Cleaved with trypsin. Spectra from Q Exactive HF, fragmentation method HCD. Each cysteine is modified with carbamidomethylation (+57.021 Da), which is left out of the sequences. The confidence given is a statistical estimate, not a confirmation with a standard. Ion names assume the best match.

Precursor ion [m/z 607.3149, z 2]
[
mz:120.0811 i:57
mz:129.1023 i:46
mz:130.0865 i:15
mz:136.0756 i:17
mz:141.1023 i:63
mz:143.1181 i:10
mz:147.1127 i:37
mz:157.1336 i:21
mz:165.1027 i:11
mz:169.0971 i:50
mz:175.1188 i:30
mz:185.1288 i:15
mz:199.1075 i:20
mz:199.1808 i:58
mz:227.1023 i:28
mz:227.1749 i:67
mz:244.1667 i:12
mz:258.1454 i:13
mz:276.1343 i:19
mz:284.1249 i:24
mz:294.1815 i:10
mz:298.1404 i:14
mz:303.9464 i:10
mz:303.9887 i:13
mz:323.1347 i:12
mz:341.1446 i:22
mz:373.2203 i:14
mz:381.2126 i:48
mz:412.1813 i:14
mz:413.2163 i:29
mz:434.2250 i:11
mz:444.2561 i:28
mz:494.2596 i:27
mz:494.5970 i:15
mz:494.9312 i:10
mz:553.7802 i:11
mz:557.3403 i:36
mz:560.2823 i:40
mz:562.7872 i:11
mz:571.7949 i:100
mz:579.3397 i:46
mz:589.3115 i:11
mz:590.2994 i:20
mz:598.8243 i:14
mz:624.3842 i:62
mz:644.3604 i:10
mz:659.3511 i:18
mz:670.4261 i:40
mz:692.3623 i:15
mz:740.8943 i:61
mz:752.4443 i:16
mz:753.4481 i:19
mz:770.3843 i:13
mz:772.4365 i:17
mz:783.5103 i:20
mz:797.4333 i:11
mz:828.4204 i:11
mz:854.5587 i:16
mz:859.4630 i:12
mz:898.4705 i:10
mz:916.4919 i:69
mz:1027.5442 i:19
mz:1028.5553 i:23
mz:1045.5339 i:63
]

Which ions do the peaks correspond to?
  147.1127 y1 +K
  413.2163 y3 +HE
  560.2823 y4 +F
  659.3511 y5 +V
  772.4365 y6 +L
  859.4630 y7 +S
  916.4919 y8 +G
  1045.5339 y9 +E
  571.7949 y10^2 +P
  169.0971 b2 +AP
  298.1404 b3 +E
  129.1023 y1-H2O
  130.0865 y1-NH3
  258.1454 y2-H2O
  898.4705 y8-H2O
  562.7872 y10-H2O^2
  141.1023 a2
  284.1249 internal PEG
  120.0811 imm. F

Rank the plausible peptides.
APEGSLVFHEK
Conf.: almost certain

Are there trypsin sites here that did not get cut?
No missed cleavages.

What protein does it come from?
Phosphatidylinositol transfer protein beta isoform (PITPNB, P48739), residues 76 to 86.

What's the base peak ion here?
The identity of the m/z 571.7949 peak is y10^2: the last 10 residues (PEGSLVFHEK), charge 2+.